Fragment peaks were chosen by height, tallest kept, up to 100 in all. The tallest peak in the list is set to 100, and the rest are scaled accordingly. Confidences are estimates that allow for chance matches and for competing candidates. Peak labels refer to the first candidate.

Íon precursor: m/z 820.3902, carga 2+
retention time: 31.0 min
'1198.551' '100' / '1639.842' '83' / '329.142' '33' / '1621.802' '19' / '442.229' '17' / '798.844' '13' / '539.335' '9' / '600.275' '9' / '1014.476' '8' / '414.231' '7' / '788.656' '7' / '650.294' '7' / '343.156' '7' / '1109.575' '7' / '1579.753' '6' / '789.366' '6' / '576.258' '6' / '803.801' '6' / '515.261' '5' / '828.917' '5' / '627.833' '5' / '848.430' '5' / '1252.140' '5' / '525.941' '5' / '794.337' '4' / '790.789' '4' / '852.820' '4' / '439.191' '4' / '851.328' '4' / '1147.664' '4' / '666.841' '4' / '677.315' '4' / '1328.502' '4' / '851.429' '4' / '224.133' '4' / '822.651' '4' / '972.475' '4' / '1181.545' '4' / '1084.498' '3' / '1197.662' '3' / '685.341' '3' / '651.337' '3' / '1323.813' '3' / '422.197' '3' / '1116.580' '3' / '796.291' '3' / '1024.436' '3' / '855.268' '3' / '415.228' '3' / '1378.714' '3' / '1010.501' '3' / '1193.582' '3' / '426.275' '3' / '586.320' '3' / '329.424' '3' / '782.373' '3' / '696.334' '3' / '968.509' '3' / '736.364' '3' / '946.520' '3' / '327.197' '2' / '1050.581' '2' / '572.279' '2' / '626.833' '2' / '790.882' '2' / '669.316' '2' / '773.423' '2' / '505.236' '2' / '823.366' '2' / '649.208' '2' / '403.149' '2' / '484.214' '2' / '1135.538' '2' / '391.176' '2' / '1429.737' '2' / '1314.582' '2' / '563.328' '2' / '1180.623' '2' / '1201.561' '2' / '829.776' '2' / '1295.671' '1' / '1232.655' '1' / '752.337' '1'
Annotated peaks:
- y3, 391.176
- y6, 752.337
- y7, 851.429
- y8, 1014.476
- y10, 1198.551
- b4, 329.142
- b5, 442.229
- b8, 789.366
- y9-NH3, 1084.498
- y10-NH3, 1181.545
- a5, 414.231
- VGGI internal, 327.197
ID: DVGGIPSYVTYPEDK (strong)
Chemical formula: C74H110N16O26
Theoretical neutral mass: 1638.7777 Da
Precursor error: -7.2 ppm
Matched intensity: 34%
Bonds covered: 6 of 14
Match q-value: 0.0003
Taxon: Periconia digitata
Residues whose order the peaks leave open: D1-G4, P6-S7, T10-P12, E13-K15

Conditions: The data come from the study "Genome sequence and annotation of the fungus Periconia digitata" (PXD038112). The sample comes from Periconia digitata. Sample details: strain: Y3 (CNCM I-4278); material: mycelium. The sample was digested using trypsin. Mass spectrometer: timsTOF Pro.